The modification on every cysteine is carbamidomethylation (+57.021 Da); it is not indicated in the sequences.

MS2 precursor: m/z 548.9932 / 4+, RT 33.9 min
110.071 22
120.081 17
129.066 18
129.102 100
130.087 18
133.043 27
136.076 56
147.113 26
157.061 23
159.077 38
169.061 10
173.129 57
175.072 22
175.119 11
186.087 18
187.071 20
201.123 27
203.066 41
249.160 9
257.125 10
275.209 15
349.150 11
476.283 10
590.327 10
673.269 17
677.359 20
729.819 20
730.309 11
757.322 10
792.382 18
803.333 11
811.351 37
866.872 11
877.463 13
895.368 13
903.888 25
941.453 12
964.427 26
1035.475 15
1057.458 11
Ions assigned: 147.113 -> y1 +K, 275.209 -> y2 +K, 476.283 -> y4 +SN, 590.327 -> y5 +N, 677.359 -> y6 +S, 792.382 -> y7 +D, 1057.458 -> y10 +AGD(na), 673.269 -> y12^2+ +CQ, 729.819 -> y13^2+ +L, 811.351 -> y14^2+ +Y, 903.888 -> y16^2+ +GQ, 201.123 -> b2 +LS, 129.102 -> y1-18, 130.087 -> y1-17, 866.872 -> y15-17^2+, 895.368 -> y16-17^2+, 173.129 -> a2, 129.066 -> internal AG, 159.077 -> internal DA-28, 175.072 -> internal SD-28, 186.087 -> internal GQ, 187.071 -> internal DA, 203.066 -> internal SD, 257.125 -> internal AGQ, 349.150 -> internal GQY, 133.043 -> C(cam) immonium, 136.076 -> Y immonium
Ranking:
* LSDAGQYLCQAGDDSNSNKK with a sodium ion in place of a proton (+21.982 Da) (unlocalised)	90%
From protein: Polymeric immunoglobulin receptor (PIGR, P01833)
Organism: Homo sapiens
Precursor neutral mass: 2191.944 Da

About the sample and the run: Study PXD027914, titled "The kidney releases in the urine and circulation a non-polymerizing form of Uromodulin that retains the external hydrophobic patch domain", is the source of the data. Biological source: Homo sapiens. Experimental condition: material: urine; method: Orbitrap Exploris 480, FAIMS 3 compensation voltages, 180 min gradient. The protease here was trypsin. Ion dissociation was performed by HCD.